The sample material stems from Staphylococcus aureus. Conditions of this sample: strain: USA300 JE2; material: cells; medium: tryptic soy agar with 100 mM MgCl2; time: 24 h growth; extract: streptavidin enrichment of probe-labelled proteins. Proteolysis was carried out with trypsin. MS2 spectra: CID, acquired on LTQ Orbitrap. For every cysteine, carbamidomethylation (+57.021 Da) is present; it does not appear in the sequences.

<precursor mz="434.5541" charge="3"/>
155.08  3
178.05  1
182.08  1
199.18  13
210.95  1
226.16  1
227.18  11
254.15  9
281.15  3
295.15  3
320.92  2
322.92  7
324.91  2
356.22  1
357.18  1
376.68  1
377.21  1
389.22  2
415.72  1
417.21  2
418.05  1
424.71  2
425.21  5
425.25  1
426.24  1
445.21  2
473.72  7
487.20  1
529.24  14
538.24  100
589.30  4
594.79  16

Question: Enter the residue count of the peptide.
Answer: It contains 11 residues.

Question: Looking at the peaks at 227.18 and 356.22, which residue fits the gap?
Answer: The residue matching the gap of 129.04 is glutamate (E), residue mass 129.04.

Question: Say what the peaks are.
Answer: 538.24 = y9^2+; 594.79 = y10^2+; 529.24 = y9-18^2+; 199.18 = a2; 227.18 = b2; 473.72 = y8^2+; 589.30 = y5; 295.15 = y5^2+; 445.21 = y7^2+; 377.21 = y3; 356.22 = b3; 357.18 = b6^2+; 487.20 = internal EGHY; 376.68 = y6^2+

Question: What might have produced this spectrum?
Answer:
* LLEGHYPDTTR [99%]